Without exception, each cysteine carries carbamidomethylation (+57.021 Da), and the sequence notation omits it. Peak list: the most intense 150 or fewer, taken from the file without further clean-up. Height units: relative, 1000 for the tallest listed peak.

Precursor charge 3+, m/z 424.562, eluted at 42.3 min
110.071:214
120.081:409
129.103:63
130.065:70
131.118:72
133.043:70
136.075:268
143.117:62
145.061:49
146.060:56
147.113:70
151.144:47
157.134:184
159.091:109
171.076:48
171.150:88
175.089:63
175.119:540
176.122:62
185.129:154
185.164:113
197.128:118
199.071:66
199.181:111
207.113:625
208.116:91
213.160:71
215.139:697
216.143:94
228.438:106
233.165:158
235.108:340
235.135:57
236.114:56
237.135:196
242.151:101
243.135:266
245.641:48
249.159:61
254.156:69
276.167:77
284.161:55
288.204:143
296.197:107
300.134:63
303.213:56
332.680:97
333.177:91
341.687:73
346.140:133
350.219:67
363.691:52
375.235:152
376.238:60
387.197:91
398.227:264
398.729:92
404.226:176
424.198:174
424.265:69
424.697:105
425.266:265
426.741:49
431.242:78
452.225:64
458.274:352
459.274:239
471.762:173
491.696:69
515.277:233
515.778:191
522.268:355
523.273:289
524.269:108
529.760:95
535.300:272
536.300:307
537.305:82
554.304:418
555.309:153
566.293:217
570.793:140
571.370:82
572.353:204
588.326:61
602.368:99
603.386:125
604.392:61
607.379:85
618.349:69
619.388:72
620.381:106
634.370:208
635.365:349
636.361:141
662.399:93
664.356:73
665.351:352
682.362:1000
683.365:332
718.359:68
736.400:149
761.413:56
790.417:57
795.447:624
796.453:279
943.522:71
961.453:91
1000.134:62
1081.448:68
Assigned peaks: 175.119 -> y1 +R, 288.204 -> y2 +L, 554.304 -> y4 +EH, 682.362 -> y5 +Q, 341.687 -> y5++, 795.447 -> y6 +I, 398.227 -> y6++, 471.762 -> y7++ +F, 515.277 -> y8++ +S, 243.135 -> b2 +LE, 664.356 -> y5-H2O, 332.680 -> y5-H2O++, 570.793 -> y9-H2O++, 215.139 -> a2, 110.071 -> Imm-H, 120.081 -> Imm-F, 176.122 -> y1 M+1, 216.143 -> a2 M+1, 398.729 -> y6++ M+1, 515.778 -> y8++ M+1, 555.309 -> y4 M+1, 683.365 -> y5 M+1, 796.453 -> y6 M+1
Match: LESFIQEHLR - 99%
Modifications: none | Calculated mass: 1270.6670 Da | Intensity explained: 37% | Bonds covered: 7 of 9 | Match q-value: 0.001 | From protein: CD151 antigen (Cd151, Q9QZA6) | Location: 212-221 | Protein's organism: Rattus norvegicus
Likely also present: VHIGQVIM[Oxidation]SIR (3+, m/z 423.58): 237.135 -> b2, 350.219 -> b3, 375.235 -> y3, 522.268 -> y4, 535.300 -> b5, 634.370 -> b6

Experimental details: Source species: Rattus norvegicus. Proteins were subjected to digestion with trypsin. Spectra were acquired by HCD fragmentation; the instrument was Orbitrap Fusion.